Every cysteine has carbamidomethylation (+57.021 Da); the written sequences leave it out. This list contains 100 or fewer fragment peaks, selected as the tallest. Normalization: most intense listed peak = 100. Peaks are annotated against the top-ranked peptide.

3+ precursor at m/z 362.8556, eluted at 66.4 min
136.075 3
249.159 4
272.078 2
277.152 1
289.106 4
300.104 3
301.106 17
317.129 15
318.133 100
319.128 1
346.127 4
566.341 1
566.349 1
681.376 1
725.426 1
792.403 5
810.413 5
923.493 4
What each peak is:
* 566.341 = y5+
* 681.376 = y6+
* 810.413 = y7+
* 923.493 = y8+
* 277.152 = b2+
* 792.403 = y7-H2O+
* 249.159 = a2+
* 136.075 = imm. Y
Candidates:
- YLEDGPHKK (90%)
Modifications: none
Mass error: -5.1 ppm
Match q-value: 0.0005
From protein: Lon protease (lon, A0A6F8EKQ1)
Location: 571-579
Order not fixed by the main ion series: G5-K9

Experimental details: Conditions of this sample: organism: Helicobacter pylori. Cleavage enzyme: trypsin.